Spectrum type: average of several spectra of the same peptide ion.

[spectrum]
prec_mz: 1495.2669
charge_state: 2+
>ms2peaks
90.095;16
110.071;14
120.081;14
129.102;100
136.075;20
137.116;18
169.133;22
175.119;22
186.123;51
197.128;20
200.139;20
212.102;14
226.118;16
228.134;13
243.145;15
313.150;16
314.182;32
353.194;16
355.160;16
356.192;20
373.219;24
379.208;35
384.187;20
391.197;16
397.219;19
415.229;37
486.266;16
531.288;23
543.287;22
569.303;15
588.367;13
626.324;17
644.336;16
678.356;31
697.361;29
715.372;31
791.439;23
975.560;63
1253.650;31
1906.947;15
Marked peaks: 175.119 [y1 +R]; 373.219 [y3 +PT]; 531.288 [y5 +GT]; 678.356 [y6 +F]; 791.439 [y7 +I]; 975.560 [y9 +AI]; 1253.650 [y11 +YD]; 1906.947 [y17]; 314.182 [b4]; 415.229 [b5 +T]; 543.287 [b6 +Q]; 644.336 [b7 +T]; 715.372 [b8 +A]; 356.192 [y3-NH3]; 397.219 [b5-H2O]; 626.324 [b7-H2O]; 697.361 [b8-H2O]; 169.133 [int(PV-CO)]; 186.123 [int(GK)]; 197.128 [int(PV)]; 226.118 [int(PQ)]; 243.145 [int(GGK)]; 355.160 [int(PQE)]; 120.081 [immonium F]; 136.075 [immonium Y]
Leading candidate: AGGKTQTAPVATPQELADYDAIIFGTPTR, fairly confident
Mods: none
Theoretical neutral mass: 2988.5193 Da
Source protein: NAD(P)H dehydrogenase (quinone) (wrbA, P0A8G6)
Residues: 51-79
Protein's organism: Escherichia coli

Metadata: Sample origin: Escherichia coli. Fragmentation used: HCD.